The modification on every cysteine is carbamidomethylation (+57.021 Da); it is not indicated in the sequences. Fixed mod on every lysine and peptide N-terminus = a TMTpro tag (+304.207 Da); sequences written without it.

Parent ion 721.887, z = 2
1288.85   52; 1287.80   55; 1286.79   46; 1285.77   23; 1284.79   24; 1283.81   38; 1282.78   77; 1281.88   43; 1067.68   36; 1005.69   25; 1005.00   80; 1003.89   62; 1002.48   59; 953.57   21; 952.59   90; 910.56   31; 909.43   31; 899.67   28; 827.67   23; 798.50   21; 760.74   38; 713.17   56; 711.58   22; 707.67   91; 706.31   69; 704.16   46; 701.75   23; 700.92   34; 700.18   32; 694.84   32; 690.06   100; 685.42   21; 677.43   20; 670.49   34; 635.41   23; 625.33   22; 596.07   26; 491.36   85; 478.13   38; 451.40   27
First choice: ADLQSTFSGGR (confidence 0.90)
Modifications: only the fixed ones
Share of listed intensity explained: 18%
Cleavages seen: 2 of 10
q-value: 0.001
Protein: Protein MCM10 homolog (MCM10, Q7L590)
Taxon: Homo sapiens
Identified fragments: b2 at 491.36, y7 at 711.58, parent-H2O(2+) at 713.17, y9 at 952.59, y9 M+1 at 953.57, y10 or b7 at 1067.68

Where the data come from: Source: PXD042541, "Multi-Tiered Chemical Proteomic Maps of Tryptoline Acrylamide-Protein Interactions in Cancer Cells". The sample comes from Homo sapiens. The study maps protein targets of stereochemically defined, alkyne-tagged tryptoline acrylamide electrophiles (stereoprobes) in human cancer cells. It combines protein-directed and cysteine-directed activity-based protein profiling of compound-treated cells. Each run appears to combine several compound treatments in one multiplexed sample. Sample details: strain: Ramos; material: cells. Proteins were proteolysed with trypsin. Fragmented by CID. MS2 resolution: low (0.5 m/z tolerance).